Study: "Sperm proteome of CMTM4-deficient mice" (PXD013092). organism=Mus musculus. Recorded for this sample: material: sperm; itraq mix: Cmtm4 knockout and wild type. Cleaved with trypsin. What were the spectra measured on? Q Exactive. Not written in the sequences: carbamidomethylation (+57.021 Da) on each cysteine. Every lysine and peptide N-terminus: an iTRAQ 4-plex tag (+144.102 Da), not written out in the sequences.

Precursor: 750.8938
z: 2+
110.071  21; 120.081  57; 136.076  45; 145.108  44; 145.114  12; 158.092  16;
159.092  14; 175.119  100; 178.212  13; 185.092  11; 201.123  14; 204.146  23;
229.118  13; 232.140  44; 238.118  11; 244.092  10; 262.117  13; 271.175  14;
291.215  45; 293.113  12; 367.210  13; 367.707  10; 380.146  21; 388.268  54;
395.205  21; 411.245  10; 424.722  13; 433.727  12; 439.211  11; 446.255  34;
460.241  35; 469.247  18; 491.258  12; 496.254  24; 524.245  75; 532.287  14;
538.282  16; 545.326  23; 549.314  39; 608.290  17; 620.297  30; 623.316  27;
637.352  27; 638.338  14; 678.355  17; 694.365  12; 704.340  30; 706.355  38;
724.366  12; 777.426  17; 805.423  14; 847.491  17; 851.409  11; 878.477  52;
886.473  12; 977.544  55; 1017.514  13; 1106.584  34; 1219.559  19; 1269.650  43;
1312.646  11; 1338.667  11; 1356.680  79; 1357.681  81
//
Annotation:
m/z 175.12: y1 +R
m/z 549.31: y4 +NFL
m/z 678.36: y5 +E
m/z 777.43: y6 +V
m/z 878.48: y7 +T
m/z 977.54: y8 +V
m/z 1106.58: y9 +E
m/z 1269.65: y10 +Y
m/z 232.14: b1 +S
m/z 395.21: b2 +Y
m/z 524.25: b3 +E
m/z 623.32: b4 +V
m/z 724.37: b5 +T
m/z 158.09: y1-NH3
m/z 271.18: y2-NH3
m/z 532.29: y4-NH3
m/z 706.36: b5-H2O
m/z 805.42: b6-H2O
m/z 204.15: a1
m/z 367.21: a2
m/z 496.25: a3
m/z 201.12: internal VT
m/z 229.12: internal EV
m/z 244.09: internal EN
m/z 262.12: internal NF
m/z 293.11: internal YE
m/z 120.08: immonium F
m/z 136.08: immonium Y
m/z 145.11: intact tag
Shortlist:
* SYEVTVENFLR [0.99]
PTMs: only the fixed ones
Explained intensity: 54%
Observed mass: 1499.773 Da
Order not shown by the fragments: N8-L10